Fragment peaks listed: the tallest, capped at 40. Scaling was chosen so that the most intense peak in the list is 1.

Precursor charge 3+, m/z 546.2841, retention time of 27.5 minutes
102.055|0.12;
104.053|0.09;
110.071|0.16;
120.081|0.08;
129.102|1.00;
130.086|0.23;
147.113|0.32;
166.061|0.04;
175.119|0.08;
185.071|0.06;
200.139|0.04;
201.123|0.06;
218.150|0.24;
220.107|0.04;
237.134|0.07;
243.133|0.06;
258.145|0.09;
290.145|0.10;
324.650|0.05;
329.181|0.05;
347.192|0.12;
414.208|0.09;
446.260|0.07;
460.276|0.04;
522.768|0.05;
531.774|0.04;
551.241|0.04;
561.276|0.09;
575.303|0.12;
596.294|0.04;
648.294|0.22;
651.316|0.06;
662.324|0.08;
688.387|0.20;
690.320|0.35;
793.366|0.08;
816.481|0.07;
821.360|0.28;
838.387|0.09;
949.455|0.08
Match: RQEFEMKIEVEAK - firm, 99%
Theoretical neutral mass: 1635.8290 Da; Precursor mass error: +0.9 ppm; Bond coverage: 10 of 12; Protein's organism: Bos taurus; Measured neutral mass: 1635.830 Da; Order taken from the database: R1-E3
Fragment annotation: 147.113 y1, 218.150 y2, 347.192 y3, 446.260 y4, 575.303 y5, 688.387 y6, 816.481 y7, 414.208 b3, 561.276 b4, 690.320 b5, 821.360 b6, 949.455 b7, 531.774 b8++, 596.294 b9++, 129.102 y1-H2O, 130.086 y1-NH3, 200.139 y2-H2O, 201.123 y2-NH3, 329.181 y3-H2O, 522.768 b8-H2O++, 662.324 a5, 793.366 a6, 243.133 IE internal, 102.055 imm(E), 104.053 imm(M), 120.081 imm(F)

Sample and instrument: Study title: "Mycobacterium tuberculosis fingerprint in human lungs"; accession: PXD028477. The study covers Homo sapiens and Mycobacterium tuberculosis H37Rv. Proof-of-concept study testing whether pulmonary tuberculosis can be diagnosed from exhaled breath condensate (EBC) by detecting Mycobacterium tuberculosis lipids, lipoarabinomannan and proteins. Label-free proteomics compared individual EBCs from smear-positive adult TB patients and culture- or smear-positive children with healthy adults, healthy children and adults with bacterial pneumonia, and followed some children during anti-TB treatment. Experimental condition: material: exhaled breath condensate; extract: total protein, trypsin digest. For digestion, trypsin was used. For these measurements the instrument was Q Exactive HF-X.